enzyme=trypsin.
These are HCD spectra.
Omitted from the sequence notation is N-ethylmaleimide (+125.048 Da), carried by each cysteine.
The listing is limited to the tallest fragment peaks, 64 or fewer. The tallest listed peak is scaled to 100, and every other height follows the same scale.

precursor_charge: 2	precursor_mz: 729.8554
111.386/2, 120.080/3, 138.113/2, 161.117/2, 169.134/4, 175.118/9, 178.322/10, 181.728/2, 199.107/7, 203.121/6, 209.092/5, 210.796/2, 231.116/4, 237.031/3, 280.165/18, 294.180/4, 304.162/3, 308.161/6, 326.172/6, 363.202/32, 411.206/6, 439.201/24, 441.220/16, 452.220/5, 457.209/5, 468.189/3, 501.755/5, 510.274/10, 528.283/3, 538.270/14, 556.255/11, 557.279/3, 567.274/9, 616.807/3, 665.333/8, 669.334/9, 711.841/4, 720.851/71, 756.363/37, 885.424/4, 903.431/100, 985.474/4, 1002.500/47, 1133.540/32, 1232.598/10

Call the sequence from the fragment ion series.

In neutral form, the 2+ precursor at m/z 729.8554 has a mass of 1457.696 Da.

y series, read from the C-terminus, beginning at water plus a proton (19.018):
y1 175.118: +156.100 = R
y2 304.162: +129.044 = E
y3 441.220: +137.058 = H
y5 669.334: +228.114 = maybe D + L/I, or E + V; order not shown
y6 756.363: +87.029 = S
y7 903.431: +147.068 = F
y8 1002.500: +99.069 = V
y9 1133.540: +131.040 = M
y10 1232.598: +99.058 = V
Taking the last y ion from MH+ leaves 226.11 = maybe E + P; order not shown

b-ion series, N-terminus onward, starting at 1.007 (a proton):
b? 326.172: +325.165 = residues not identified by this step
b? 457.209: +131.037 = M

Combined: [226.11]VMVFS[228.114]HER. These steps give only the mass of each gap.

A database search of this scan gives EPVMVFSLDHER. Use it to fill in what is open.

226.11 Da is EP, whose residues add up to 226.095.
228.114 Da is LD, whose residues add up to 228.111.
The whole peptide comes to 1457.697 Da, against 1457.696 measured.

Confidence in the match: confident
What each peak is:
y1 175.118
y2 304.162
y3 441.220
y5 669.334
y6 756.363
y7 903.431
y7^2 452.220
y8 1002.500
y8^2 501.755
y9 1133.540
y9^2 567.274
y10 1232.598
y10^2 616.807
y11^2 665.333
b3 326.172
b4 457.209
y7-18 885.424
y8-17 985.474
b2-18 209.092
b3-18 308.161
b4-18 439.201
b5-18 538.270
a2 199.107
prec-18^2 720.851
internal VM-28 203.121
internal VM 231.116
imm. F 120.080